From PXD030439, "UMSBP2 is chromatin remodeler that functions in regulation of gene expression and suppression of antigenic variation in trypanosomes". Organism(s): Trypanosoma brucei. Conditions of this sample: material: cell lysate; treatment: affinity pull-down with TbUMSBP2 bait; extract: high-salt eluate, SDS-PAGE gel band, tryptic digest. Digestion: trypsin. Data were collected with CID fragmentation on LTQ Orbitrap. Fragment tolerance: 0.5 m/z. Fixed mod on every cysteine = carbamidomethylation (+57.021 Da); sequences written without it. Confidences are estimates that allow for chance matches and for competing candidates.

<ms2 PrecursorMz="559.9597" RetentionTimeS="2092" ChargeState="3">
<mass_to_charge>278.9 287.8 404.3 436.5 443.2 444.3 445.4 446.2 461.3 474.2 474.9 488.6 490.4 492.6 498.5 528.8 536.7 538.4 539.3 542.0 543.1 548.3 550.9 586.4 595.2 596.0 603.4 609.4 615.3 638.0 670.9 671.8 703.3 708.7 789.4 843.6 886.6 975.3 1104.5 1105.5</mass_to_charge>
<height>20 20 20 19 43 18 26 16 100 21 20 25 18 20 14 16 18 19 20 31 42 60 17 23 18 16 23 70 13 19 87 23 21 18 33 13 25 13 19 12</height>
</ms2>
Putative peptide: KDFVIGEWEIGTQR - 99%
Elemental formula: C76H116N20O23
Monoisotopic mass: 1676.8522 Da
Precursor error: +3.0 ppm
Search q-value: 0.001
Species: Trypanosoma brucei
Ion assignments:
* 461.3 = y4+
* 609.4 = b10++
* 443.2 = y4-H2O+
* 789.4 = b7+
* 445.4 = y7++
* 488.6 = b8++
* 603.4 = b5+
* 703.3 = y6+
* 404.3 = y3+
* 287.8 = y5++
* 538.4 = y9++
* 638.0 = b11++
* 1104.5 = b9+
* 595.2 = y10++
* 490.4 = b4+
* 444.3 = y4-H2O+ M+1
* 1105.5 = b9+ M+1